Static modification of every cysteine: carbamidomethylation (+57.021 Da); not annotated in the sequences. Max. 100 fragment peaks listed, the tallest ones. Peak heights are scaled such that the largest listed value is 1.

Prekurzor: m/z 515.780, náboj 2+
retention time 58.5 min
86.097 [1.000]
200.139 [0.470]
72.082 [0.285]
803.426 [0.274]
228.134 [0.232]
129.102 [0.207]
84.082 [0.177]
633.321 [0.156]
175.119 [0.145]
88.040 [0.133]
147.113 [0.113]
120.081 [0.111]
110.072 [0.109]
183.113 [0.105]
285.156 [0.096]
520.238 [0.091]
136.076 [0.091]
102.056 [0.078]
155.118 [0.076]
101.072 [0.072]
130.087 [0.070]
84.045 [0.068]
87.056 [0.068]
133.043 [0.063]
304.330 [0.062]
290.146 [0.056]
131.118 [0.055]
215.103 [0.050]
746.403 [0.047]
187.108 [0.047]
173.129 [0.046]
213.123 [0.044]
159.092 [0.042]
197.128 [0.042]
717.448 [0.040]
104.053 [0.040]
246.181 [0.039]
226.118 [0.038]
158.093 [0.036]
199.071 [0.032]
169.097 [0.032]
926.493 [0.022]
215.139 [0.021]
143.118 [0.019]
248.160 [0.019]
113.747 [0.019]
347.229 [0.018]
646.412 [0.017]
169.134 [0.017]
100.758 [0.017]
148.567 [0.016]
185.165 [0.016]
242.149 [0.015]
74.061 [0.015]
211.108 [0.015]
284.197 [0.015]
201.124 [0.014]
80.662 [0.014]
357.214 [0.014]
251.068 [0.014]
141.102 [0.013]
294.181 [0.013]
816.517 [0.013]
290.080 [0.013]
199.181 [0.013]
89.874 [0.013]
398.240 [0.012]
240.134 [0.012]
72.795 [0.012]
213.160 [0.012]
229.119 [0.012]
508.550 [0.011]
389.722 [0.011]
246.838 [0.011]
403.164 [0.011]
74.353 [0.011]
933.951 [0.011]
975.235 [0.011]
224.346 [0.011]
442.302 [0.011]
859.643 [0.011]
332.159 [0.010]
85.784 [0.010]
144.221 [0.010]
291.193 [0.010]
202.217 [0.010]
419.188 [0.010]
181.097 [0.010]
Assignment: NLGLLTEDR
Confidence: 0.99
Modified residues: none; Theoretical neutral mass: 1029.5455 Da; Intensity explained: 54%; Bond coverage: 7 of 8; Neutral mass: 1029.545 Da
Fragment ions:
74.061  imm(T)
84.045  imm(E-H2O)
86.097  imm(L/I)
87.056  a1
88.040  imm(D)
102.056  imm(E)
158.093  y1-NH3
175.119  y1
197.128  int. LT-H2O
200.139  a2
211.108  b2-NH3
215.139  int. LT
228.134  b2
284.197  int. LGL
285.156  b3
290.146  y2
398.240  b4
419.188  y3
520.238  y4
633.321  y5
746.403  y6
803.426  y7

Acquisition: Proteins were cut into peptides with trypsin. The instrument used was Q Exactive.